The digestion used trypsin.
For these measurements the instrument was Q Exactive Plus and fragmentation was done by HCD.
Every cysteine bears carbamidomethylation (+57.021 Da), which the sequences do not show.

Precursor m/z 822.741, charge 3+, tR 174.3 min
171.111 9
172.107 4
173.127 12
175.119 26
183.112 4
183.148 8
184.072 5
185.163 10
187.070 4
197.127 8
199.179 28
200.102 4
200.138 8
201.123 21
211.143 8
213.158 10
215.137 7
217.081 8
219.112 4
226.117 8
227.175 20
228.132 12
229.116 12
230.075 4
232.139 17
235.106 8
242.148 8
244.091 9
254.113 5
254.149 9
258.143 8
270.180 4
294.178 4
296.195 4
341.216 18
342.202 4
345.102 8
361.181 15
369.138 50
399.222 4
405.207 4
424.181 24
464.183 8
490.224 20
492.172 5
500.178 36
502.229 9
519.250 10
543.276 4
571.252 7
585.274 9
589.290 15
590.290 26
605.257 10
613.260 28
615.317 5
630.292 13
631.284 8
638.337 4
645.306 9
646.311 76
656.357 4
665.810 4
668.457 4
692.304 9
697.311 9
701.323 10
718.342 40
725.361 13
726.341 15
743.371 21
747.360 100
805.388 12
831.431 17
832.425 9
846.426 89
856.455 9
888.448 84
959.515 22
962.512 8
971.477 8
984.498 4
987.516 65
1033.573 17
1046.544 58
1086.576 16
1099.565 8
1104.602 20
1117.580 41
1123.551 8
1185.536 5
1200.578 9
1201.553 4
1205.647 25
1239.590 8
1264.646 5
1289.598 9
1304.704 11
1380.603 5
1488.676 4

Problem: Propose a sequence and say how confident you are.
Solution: LLGDASVSFTDNCVVGIQANTER 90%

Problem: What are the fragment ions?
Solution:
175.12,y1
405.21,y3
519.25,y4
590.29,y5
718.34,y6
831.43,y7
888.45,y8
987.52,y9
1086.58,y10
227.18,b2
399.22,b4
656.36,b7
1380.60,b13
701.32,y6-NH3
199.18,a2
244.09,int(GDA)
258.14,int(ASV)
270.18,int(VGI)

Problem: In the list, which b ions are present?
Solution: b2, b4, b7 and b13.

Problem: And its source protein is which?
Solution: Fumarate hydratase, mitochondrial (Fh, P97807), residues 419 to 441 (not unique: other genes encoding it, 1).